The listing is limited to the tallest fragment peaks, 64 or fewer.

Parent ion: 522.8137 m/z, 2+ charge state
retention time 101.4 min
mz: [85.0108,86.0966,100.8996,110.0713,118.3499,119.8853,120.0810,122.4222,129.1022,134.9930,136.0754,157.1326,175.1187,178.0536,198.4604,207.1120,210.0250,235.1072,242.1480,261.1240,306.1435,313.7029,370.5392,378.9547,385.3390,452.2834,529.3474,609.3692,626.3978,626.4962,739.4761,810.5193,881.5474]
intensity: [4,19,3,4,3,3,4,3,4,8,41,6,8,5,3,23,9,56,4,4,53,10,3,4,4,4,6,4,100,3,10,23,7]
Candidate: YAALPGLIAR (99%)
Modified residues: none; Chemical formula: C49H81N13O12; Error: +0.1 ppm; Share of listed intensity explained: 82%; Bonds covered: 6 of 9; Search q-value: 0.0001; Protein: Uncharacterized protein (ECC02_002675, A0A7J6YBM5); Position in protein: 670-679; Organism: Trypanosoma cruzi; Neutral mass: 1043.613 Da; Residues whose order the peaks leave open: G6-A9
Labelled peaks:
mz,ion
175.1187,y1
529.3474,y5
626.3978,y6
313.7029,y6²⁺
739.4761,y7
810.5193,y8
881.5474,y9
235.1072,b2
306.1435,b3
609.3692,y6-NH3
207.1120,a2
452.2834,int PGLIA
86.0966,Imm-L/I
136.0754,Imm-Y

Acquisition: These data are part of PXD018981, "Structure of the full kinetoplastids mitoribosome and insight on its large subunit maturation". The study covers Leishmania tarentolae and Trypanosoma cruzi cruzi. enzyme=trypsin. Data were collected on Q Exactive.